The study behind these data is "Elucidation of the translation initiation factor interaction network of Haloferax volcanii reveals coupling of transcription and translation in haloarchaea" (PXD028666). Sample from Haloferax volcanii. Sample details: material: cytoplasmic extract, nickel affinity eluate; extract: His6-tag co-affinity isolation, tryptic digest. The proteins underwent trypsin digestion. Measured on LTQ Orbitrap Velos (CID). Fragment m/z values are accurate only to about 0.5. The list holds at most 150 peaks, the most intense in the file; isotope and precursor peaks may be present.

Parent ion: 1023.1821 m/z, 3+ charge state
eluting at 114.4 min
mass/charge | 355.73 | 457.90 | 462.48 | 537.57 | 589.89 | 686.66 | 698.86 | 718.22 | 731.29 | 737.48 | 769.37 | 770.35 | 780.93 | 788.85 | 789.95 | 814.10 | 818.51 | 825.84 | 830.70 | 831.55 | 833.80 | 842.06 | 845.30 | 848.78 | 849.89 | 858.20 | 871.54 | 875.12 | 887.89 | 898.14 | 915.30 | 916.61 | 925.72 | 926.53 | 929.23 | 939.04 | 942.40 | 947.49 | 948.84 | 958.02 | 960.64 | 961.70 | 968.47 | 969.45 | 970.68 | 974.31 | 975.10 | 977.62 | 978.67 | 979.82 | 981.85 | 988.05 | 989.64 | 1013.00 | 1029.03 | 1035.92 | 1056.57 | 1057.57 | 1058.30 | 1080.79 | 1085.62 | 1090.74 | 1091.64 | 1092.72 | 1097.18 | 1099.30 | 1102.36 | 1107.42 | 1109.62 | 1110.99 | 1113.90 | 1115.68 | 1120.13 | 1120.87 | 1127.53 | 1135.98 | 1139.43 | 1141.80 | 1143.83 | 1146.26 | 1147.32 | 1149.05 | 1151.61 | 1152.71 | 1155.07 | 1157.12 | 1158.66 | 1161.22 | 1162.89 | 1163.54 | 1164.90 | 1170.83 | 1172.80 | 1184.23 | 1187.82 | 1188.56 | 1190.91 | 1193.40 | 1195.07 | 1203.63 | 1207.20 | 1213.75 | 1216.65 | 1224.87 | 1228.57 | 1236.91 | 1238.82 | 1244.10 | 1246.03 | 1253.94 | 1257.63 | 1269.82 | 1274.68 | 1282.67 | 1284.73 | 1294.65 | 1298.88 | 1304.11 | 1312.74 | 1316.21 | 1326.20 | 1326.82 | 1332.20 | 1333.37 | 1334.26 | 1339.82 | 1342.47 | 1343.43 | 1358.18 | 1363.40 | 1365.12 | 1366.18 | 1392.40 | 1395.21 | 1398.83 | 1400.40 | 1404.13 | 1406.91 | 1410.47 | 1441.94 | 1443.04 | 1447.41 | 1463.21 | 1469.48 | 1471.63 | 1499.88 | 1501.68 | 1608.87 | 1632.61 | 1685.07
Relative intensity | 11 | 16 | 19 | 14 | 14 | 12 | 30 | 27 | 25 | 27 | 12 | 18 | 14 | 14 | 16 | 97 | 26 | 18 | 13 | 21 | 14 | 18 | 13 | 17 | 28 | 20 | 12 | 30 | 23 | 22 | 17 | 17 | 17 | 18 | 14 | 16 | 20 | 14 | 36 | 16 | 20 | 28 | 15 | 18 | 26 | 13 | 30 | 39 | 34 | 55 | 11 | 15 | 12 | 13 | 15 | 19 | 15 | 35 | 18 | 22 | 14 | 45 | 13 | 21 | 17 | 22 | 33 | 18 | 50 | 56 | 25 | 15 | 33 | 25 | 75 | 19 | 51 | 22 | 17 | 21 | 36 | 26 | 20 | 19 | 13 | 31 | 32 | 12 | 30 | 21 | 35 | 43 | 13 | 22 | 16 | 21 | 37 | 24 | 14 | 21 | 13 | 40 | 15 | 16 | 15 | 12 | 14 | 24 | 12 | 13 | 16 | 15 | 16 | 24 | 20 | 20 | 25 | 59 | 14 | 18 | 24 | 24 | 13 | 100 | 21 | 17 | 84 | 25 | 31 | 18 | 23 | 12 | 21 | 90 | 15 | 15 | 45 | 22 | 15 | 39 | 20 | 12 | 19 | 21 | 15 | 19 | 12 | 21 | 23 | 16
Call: VSVVPTGEELVESDPGPGEVIETN(+0.98)GLTVSR
Conf.: fair, 80%
Runners-up: -
Measured neutral mass: 3066.524 Da
Identified fragments: {"462.48": "y4", "814.10": "y16 2+", "848.78": "y8", "871.54": "y17 2+", "915.30": "y18 2+", "977.62": "y9", "979.82": "y19 2+", "989.64": "b20 2+", "1085.62": "y21 2+", "1090.74": "y10", "1091.64": "y10 M+1", "1092.72": "b11-H2O", "1110.99": "b22 2+", "1161.22": "b23 2+", "1304.11": "b26 2+", "1326.82": "b13", "1342.47": "y26 2+", "1404.13": "b28 2+", "1447.41": "b29 2+"}